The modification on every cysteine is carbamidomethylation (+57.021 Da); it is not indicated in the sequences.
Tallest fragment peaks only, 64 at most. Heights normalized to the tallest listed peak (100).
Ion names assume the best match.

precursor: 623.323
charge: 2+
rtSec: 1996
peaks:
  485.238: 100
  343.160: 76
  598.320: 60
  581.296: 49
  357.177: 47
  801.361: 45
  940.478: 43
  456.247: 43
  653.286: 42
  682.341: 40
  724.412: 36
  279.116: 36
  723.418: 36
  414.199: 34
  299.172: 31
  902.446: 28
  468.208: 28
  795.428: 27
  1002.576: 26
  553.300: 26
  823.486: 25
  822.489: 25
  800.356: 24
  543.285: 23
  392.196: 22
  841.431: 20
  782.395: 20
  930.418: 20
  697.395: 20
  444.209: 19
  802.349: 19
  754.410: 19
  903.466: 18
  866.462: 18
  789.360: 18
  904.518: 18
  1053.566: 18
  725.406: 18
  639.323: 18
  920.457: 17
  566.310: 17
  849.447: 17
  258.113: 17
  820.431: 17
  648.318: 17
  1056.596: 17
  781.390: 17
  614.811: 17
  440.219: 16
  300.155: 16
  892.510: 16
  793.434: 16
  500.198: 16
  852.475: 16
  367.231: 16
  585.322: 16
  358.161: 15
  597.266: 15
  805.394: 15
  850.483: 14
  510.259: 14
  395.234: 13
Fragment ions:
648.318	y6
300.155	b3
414.199	b4
485.238	b5
598.320	b6
697.395	b7
940.478	b9
1053.566	b10
468.208	b5-NH3
581.296	b6-NH3
614.811	parent-NH3 2+
299.172	int LNA
343.160	int DLN
357.177	int DQL
444.209	int DQLS
456.247	int IVDQ
Candidate sequences: {"ADLNAIVDQLSS": 0.99}
Modifications: none; Monoisotopic mass: 1244.6248 Da; Share of listed intensity explained: 39%; Protein match: Large ribosomal subunit protein bL12 (rplL, Q1D7U4); Location: 2-13; Observed mass: 1244.631 Da

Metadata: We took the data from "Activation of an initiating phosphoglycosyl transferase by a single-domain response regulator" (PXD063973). Sample species: Myxococcus xanthus DK 1622. Sample details: strain: DK1622 background; material: cells. Digest: trypsin. For these measurements the instrument was Orbitrap Exploris 480 and fragmentation was done by HCD.